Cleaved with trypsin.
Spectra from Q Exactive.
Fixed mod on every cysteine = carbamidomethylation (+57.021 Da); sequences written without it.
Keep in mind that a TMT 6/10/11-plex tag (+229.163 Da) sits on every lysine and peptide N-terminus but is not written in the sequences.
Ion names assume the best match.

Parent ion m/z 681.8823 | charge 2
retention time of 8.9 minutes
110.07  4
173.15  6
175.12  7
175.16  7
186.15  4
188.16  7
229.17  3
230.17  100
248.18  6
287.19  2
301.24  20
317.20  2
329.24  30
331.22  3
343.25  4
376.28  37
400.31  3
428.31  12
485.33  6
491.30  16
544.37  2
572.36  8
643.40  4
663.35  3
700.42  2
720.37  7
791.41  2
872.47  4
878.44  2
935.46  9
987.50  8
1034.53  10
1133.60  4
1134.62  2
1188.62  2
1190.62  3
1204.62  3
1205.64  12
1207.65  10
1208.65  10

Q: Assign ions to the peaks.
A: 376.28: y1 +K; 491.30: y2 +D; 663.35: y4 +GD; 720.37: y5 +G; 791.41: y6 +A; 878.44: y7 +S; 935.46: y8 +G; 1034.53: y9 +V; 329.24: b1 +V; 428.31: b2 +V; 485.33: b3 +G; 572.36: b4 +S; 643.40: b5 +A; 700.42: b6 +G; 872.47: b8 +GD; 987.50: b9 +D; 301.24: a1; 400.31: a2; 544.37: a4; 230.17: cleaved tag

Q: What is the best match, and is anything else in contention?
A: VVGSAGGDDK, firm

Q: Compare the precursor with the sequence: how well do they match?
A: The deviation from the calculated m/z of 681.8851 is -4.1 ppm.

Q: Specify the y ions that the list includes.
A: y1, y2, y4, y5, y6, y7, y8 and y9.

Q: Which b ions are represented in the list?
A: b1, b2, b3, b4, b5, b6, b8 and b9.

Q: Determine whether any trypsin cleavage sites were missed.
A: Zero.